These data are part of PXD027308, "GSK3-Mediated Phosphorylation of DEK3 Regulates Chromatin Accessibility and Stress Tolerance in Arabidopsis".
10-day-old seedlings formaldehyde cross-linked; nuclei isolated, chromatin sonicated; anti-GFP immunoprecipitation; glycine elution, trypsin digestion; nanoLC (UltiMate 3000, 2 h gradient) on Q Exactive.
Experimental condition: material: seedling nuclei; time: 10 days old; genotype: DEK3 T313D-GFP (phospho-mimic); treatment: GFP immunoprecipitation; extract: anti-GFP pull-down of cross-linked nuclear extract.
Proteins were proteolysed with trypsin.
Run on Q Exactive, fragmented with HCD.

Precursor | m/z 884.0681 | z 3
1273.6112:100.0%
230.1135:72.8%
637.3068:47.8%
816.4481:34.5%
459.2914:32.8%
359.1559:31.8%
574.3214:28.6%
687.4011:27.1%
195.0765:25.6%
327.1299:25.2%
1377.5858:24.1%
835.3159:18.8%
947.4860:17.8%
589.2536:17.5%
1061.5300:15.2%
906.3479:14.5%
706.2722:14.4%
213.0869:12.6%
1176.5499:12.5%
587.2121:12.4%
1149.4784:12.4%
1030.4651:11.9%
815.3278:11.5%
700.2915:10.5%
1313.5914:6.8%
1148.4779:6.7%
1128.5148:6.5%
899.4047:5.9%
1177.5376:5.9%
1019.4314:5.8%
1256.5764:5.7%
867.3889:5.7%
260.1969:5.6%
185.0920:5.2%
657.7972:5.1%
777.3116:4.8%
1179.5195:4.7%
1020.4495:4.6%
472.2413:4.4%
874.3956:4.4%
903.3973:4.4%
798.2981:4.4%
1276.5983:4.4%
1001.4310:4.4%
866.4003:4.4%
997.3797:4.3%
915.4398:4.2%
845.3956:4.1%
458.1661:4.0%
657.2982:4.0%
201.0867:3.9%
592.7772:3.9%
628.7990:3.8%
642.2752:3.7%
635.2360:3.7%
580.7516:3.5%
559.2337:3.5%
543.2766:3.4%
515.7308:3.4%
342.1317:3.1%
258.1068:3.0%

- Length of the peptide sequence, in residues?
  23 residues.

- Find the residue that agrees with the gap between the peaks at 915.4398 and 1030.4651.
  Difference 115.0253, in line with aspartate (D) (residue mass 115.0269).

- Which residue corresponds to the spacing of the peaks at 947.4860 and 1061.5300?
  The residue mass of asparagine (N) is 114.0429, which matches the gap of 114.0440.

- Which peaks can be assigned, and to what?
  y11: 1273.6112
b2: 230.1135
y11++: 637.3068
y7: 816.4481
y4: 459.2914
b3: 359.1559
y5: 574.3214
y6: 687.4011
int(PDN): 327.1299
b12: 1377.5858
y8: 947.4860
b10++: 589.2536
y9: 1061.5300
b2-NH3: 213.0869
y10: 1176.5499
int(PDNME): 587.2121
b9: 1030.4651
int(PDNMEI): 700.2915
b12-CH4SO: 1313.5914
y11-NH3: 1256.5764
y2: 260.1969
b4: 472.2413
b8: 915.4398
int(AE): 201.0867
y11-NH3++: 628.7990
b5: 543.2766
b9++: 515.7308
b3-NH3: 342.1317
int(QE): 258.1068

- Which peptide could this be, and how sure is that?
  TQELAKDEDM[+15.9949]AEPDNMEIDAQIK - 0.99

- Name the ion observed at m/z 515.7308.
  The peak at m/z 515.7308 comes from b9++, that is, the first 9 residues (TQELAKDED), charge 2+.

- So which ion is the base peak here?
  mz=1273.6112; ion=y11; description=the last 11 residues (PDNMEIDAQIK), charge 1+

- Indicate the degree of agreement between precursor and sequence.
  The mass error is +1.5 ppm, as the calculated m/z is 884.0668.

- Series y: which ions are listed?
  y2, y4, y5, y6, y7, y8, y9, y10 and y11.